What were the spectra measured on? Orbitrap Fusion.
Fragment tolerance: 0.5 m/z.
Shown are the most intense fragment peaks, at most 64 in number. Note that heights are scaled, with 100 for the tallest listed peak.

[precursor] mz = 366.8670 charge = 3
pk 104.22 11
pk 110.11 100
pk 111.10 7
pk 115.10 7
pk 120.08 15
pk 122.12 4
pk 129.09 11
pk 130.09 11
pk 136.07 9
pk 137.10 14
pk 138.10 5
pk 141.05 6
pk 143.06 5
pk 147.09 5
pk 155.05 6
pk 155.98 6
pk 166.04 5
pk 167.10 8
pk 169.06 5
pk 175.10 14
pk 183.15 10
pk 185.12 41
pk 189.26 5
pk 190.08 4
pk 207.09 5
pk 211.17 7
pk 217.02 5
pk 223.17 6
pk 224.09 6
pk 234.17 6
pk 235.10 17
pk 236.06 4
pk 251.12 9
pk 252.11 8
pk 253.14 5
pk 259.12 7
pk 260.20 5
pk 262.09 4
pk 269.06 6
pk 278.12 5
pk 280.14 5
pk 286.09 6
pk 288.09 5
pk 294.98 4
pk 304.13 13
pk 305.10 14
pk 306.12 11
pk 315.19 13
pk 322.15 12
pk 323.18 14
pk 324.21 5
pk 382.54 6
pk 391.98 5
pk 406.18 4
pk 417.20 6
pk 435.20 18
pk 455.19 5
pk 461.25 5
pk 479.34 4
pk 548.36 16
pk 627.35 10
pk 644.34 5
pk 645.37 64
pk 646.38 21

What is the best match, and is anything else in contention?
- MANHPLLHR(+10): confident

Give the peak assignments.
110.11 immonium H, 167.10 y1-H2O+, 175.10 a2+, 185.12 y1+, 304.13 y2-H2O+, 305.10 y2-NH3+, 322.15 y2+, 323.18 y5++ or y8+++, 417.20 y3-H2O+, 435.20 y3+, 548.36 y4+, 645.37 y5+, 646.38 y5+ M+1

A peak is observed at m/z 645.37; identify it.
m/z 645.37 is due to y5+, that is, the last 5 residues (PLLHR), charge 1+.

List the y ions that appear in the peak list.
y1, y2, y3, y4 and y5.